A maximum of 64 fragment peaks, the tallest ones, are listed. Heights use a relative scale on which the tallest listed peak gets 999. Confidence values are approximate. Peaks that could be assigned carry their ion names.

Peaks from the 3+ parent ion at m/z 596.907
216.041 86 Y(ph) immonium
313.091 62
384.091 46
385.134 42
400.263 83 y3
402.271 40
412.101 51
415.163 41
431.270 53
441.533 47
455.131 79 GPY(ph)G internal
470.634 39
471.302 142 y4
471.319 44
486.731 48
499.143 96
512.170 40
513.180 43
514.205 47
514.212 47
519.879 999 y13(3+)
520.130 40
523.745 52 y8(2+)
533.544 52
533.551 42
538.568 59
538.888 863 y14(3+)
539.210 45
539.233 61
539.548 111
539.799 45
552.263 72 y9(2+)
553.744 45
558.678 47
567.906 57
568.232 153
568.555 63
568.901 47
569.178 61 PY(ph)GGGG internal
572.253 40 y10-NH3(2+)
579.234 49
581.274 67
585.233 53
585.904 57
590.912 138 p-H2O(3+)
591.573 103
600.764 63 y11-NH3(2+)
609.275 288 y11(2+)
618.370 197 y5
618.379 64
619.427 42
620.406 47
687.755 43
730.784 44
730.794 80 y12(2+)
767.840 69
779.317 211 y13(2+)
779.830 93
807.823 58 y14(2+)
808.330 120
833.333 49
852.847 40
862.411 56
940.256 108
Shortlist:
1) SSGPY(ph)GGGGQY(ph)FAKPR (prob. 99%)
PTMs: phosphorylation on Y5 and phosphorylation on Y11 | Calculated mass: 1787.7070 Da | Bonds covered: 9 of 15 | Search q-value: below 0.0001 | Protein: Heterogeneous nuclear ribonucleoprotein A1 (HNRNPA1, P09651) | Taxon: Homo sapiens | Neutral mass: 1787.699 Da | Order taken from the database: G9-Y11, K14-R16

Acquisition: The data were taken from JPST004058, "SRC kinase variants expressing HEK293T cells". Sample species: Homo sapiens. The sample: strain: HEK293T; material: cell lysate; extract: TiO2 phosphopeptide enrichment. The protein sample was treated with trypsin for digestion.